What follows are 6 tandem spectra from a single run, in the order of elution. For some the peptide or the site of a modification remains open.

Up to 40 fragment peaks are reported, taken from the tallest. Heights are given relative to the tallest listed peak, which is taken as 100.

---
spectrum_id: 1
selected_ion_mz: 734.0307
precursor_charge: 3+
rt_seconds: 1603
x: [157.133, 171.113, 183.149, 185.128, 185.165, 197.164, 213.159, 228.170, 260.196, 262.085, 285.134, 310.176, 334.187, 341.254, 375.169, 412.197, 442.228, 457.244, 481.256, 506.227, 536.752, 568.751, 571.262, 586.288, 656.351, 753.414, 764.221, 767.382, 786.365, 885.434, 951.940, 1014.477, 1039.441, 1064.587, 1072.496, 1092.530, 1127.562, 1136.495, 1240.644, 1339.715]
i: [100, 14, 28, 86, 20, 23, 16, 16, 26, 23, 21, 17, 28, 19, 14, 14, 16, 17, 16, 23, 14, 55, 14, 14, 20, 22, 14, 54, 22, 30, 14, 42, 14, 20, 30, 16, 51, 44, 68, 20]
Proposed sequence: AIIPVHFTGQPC[+57.0215]DM[+15.9949]DEILK, 90%
Mods: carbamidomethylation on C12 and oxidation on M14
Precursor mass error: -0.1 ppm
Cleavages seen: 5 of 18
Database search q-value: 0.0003
Protein: UDP-4-keto-6-deoxy-N-acetylglucosamine 4-aminotransferase (Cthe_2221, A3DHJ4)
Protein positions: 129-147
Species: Acetivibrio thermocellus
Order not shown by the fragments: A1-I2, P4-Q10, C12-I17, L18-K19
Labelled peaks: 260.20 (y2), 1039.44 (y8), 1136.50 (y9), 568.75 (y9(2+)), 951.94 (y16(2+)), 185.13 (b2), 1064.59 (b10), 1072.50 (y9-CH4SO), 536.75 (y9-CH4SO(2+)), 157.13 (a2), 334.19 (int(PVH)), 481.26 (int(PVHF)), 764.22 (int(PC[+57.0215]DM[+15.9949]DE))
Probably co-isolated: KVILEVAEEFYK [z=2] - 228.17 (b2), 310.18 (y2), 341.25 (b3), 457.24 (y3), 586.29 (y4), 786.37 (y6), 885.43 (y7), 1014.48 (y8), 1127.56 (y9), 1240.64 (y10), 1339.72 (y11)

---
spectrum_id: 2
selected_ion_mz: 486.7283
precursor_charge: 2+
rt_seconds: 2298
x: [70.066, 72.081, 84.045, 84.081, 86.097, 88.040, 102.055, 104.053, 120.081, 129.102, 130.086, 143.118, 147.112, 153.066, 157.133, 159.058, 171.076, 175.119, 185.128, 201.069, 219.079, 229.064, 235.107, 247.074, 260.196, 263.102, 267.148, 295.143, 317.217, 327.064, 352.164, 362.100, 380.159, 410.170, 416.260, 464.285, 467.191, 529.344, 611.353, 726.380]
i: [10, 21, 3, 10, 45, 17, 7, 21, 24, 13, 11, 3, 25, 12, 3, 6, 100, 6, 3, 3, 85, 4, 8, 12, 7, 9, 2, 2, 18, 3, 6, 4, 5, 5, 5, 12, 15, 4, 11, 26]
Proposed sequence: DMDFFGIK, 99%
Mods: none
Precursor mass error: -0.2 ppm
Cleavages seen: 6 of 7
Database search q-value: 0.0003
Protein: Acetate kinase (ackA, O52594)
Protein positions: 346-353
Species: Acetivibrio thermocellus
Order not shown by the fragments: D1-M2
Labelled peaks: 147.11 (y1), 260.20 (y2), 317.22 (y3), 464.29 (y4), 611.35 (y5), 726.38 (y6), 247.07 (b2), 362.10 (b3), 129.10 (y1-H2O), 130.09 (y1-NH3), 229.06 (b2-H2O), 88.04 (a1), 219.08 (a2), 235.11 (int(DF-CO)), 263.10 (int(DF)), 267.15 (int(FF-CO)), 295.14 (int(FF)), 352.16 (int(FFG)), 410.17 (int(DFF)), 467.19 (int(DFFG)), 84.08 (imm(K-NH3)), 86.10 (imm(L/I)), 104.05 (imm(M)), 120.08 (imm(F))

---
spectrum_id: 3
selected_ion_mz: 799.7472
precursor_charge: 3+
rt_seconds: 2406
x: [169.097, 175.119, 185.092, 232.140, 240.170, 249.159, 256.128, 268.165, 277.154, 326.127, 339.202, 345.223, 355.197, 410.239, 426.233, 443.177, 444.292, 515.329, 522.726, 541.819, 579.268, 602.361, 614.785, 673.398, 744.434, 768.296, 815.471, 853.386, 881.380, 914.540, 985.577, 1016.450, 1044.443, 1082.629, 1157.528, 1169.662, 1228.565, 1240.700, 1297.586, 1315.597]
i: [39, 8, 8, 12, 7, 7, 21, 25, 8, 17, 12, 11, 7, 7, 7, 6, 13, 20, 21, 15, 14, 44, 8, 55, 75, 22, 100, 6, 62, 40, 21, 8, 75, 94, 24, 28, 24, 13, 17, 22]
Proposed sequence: MGHPESEIYLASPAVAAASAVLGR, 99%
Mods: none
Precursor mass error: +1.6 ppm
Cleavages seen: 18 of 23
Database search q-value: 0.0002
Protein: 3-isopropylmalate dehydratase large subunit (leuC, A3DHI4)
Protein positions: 389-412
Species: Acetivibrio thermocellus
Order not shown by the fragments: M1-H3, P4-E7
Labelled peaks: 175.12 (y1), 232.14 (y2), 345.22 (y3), 444.29 (y4), 515.33 (y5), 602.36 (y6), 673.40 (y7), 744.43 (y8), 815.47 (y9), 914.54 (y10), 985.58 (y11), 1082.63 (y12), 541.82 (y12(2+)), 1169.66 (y13), 1240.70 (y14), 326.13 (b3), 768.30 (b7), 881.38 (b8), 1044.44 (b9), 522.73 (b9(2+)), 1157.53 (b10), 579.27 (b10(2+)), 1228.57 (b11), 614.79 (b11(2+)), 1315.60 (b12), 1297.59 (b12-H2O), 853.39 (a8), 1016.45 (a9), 169.10 (int(PA)), 185.09 (int(SP)), 249.16 (int(IY-CO)), 256.13 (int(ASP)), 268.17 (int(PAV)), 277.15 (int(IY)), 339.20 (int(PAVA)), 355.20 (int(SPAV)), 410.24 (int(PAVAA)), 443.18 (int(PESE))

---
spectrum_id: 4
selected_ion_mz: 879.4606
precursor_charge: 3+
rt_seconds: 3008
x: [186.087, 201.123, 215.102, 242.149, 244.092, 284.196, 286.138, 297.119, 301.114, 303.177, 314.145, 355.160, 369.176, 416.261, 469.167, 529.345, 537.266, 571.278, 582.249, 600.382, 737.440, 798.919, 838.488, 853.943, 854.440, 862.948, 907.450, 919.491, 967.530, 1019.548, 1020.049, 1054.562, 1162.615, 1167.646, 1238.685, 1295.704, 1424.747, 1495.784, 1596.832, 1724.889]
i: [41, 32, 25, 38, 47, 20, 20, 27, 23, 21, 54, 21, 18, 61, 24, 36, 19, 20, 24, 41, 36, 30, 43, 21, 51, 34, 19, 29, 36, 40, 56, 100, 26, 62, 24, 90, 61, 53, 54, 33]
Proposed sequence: VDAGDIVALVYFNNENTLNSALKR, 60% or another sequence or form, 40%
Labelled peaks: 215.10 (b2), 286.14 (b3), 571.28 (b6)

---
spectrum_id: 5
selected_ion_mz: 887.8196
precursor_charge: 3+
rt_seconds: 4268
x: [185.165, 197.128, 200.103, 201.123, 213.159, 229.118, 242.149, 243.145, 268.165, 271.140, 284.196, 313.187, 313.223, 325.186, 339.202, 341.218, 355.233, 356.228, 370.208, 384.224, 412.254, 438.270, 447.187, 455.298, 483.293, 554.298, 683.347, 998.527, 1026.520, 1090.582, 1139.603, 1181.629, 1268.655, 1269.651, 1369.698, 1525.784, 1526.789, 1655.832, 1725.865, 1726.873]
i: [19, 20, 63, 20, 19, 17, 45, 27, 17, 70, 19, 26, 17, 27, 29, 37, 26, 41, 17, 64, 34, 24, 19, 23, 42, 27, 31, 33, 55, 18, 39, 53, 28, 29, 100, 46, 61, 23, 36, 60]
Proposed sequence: AGAALVLAGLVAEGVTEITEIEHIER, 90%
Mods: none
Precursor mass error: -0.6 ppm
Cleavages seen: 12 of 25
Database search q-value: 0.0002
Protein: UDP-N-acetylglucosamine 1-carboxyvinyltransferase (murA, A3DIN6)
Protein positions: 374-399
Species: Acetivibrio thermocellus
Order not shown by the fragments: A1-A3, L7-V11, A12-E13, G14-V15, T19-I21, H23-R26
Labelled peaks: 554.30 (y4), 683.35 (y5), 1026.52 (y8), 1139.60 (y9), 1268.66 (y10), 1369.70 (y11), 1525.78 (y13), 1725.87 (y15), 200.10 (b3), 271.14 (b4), 384.22 (b5), 483.29 (b6), 243.15 (a4), 356.23 (a5), 455.30 (a6), 185.17 (int(LV-CO)), 201.12 (int(VT)), 213.16 (int(LV)), 242.15 (int(LAG)), 284.20 (int(ALV)), 313.19 (int(GAAL)), 341.22 (int(VLAG)), 355.23 (int(AALV)), 1269.65 (y10 isotope), 1526.79 (y13 isotope), 1726.87 (y15 isotope)

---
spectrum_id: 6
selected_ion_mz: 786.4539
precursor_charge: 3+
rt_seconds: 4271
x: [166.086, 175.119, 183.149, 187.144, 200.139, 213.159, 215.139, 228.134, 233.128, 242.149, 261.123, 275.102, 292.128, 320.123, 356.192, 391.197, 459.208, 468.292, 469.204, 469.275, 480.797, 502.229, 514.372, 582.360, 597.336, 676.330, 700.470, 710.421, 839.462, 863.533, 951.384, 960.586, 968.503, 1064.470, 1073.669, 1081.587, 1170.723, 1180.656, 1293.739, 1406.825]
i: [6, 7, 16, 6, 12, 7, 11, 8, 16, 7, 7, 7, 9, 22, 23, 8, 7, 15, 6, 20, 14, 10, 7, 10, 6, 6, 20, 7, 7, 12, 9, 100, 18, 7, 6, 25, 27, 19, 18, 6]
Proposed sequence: NLQLITLEDFPIPYSVLLLR, 99%
Mods: none
Precursor mass error: -0.3 ppm
Cleavages seen: 11 of 19
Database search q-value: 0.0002
Protein: DNA polymerase I (polA, B5Y8H3)
Protein positions: 222-241
Species: Coprothermobacter proteolyticus
Order not shown by the fragments: N1-L2, T6-F10, S15-V16
Labelled peaks: 175.12 (y1), 514.37 (y4), 700.47 (y6), 863.53 (y7), 960.59 (y8), 480.80 (y8(2+)), 1073.67 (y9), 1170.72 (y10), 228.13 (b2), 356.19 (b3), 469.28 (b4), 582.36 (b5), 200.14 (a2), 187.14 (int(IT-CO)), 213.16 (int(VL)), 215.14 (int(IT)), 233.13 (int(PY-CO)), 242.15 (int(LQ)), 261.12 (int(PY)), 459.21 (int(TLED))

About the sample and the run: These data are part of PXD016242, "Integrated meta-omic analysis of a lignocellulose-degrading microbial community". A cellulose-degrading, methane-producing microbial consortium (SEM1b) enriched from a biogas reactor was grown on spruce cellulose and sampled over its life cycle at eight time points in triplicate flasks. Metaproteomics, with metatranscriptomics and metabolomics, was used to estimate absolute protein and RNA levels and protein-to-RNA ratios per population over time. Sample conditions: organism: SEM1b microbial consortium (Ruminiclostridium thermocellum, Coprothermobacter proteolyticus, Methanothermobacter thermautotrophicus and others); material: cells from culture; medium: spruce cellulose medium; time: 18 h. Protein cleavage by trypsin. MS instrument: Q Exactive | fragmentation: HCD.